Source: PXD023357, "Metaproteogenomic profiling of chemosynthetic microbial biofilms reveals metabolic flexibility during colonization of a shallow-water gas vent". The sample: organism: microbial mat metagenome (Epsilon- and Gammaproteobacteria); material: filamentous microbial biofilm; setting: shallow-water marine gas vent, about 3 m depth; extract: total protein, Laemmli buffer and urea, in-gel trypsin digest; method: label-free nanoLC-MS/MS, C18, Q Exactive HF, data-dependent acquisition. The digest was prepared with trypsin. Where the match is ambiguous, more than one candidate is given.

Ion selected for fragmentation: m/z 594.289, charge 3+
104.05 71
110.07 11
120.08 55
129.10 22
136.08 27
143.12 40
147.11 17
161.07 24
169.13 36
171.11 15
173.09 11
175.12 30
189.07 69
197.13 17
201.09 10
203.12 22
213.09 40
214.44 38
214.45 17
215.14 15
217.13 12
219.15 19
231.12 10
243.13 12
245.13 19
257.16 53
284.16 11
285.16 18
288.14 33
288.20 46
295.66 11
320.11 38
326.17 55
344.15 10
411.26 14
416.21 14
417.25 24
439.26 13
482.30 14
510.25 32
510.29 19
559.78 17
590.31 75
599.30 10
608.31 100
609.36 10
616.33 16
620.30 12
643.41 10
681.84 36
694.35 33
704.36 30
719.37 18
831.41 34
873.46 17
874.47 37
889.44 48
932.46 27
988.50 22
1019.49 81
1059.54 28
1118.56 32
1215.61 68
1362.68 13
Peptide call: MGMVFPVSTHNYELR
Confidence: 99%
Elemental formula: C79H121N21O22S2
Monoisotopic mass: 1779.8436 Da
Backbone bonds with an ion: 12 of 14
Measured neutral mass: 1779.845 Da
Residues whose order the peaks leave open: M1-G2, N11-Y12
Fragment assignments: 175.12 -> y1, 288.20 -> y2, 417.25 -> y3, 694.35 -> y5, 831.41 -> y6, 416.21 -> y6++, 932.46 -> y7, 1019.49 -> y8, 510.25 -> y8++, 1118.56 -> y9, 559.78 -> y9++, 1215.61 -> y10, 608.31 -> y10++, 1362.68 -> y11, 681.84 -> y11++, 189.07 -> b2, 320.11 -> b3, 599.30 -> y10-H2O++, 161.07 -> a2, 169.13 -> int PV-CO, 197.13 -> int PV, 203.12 -> int MV-CO, 215.14 -> int EL-CO, 217.13 -> int FP-CO, 231.12 -> int MV, 243.13 -> int EL, 245.13 -> int FP, 284.16 -> int PVS, 288.14 -> int GMV, 104.05 -> immonium M, 110.07 -> immonium H, 120.08 -> immonium F, 136.08 -> immonium Y
Probable second peptide in the scan: GGGIPDLIAVGQNPSGTTK (3+, m/z 594.65): 147.11 -> y1, 285.16 -> b4, 590.31 -> y6, 704.36 -> y7, 889.44 -> y9, 988.50 -> y10, 1059.54 -> y11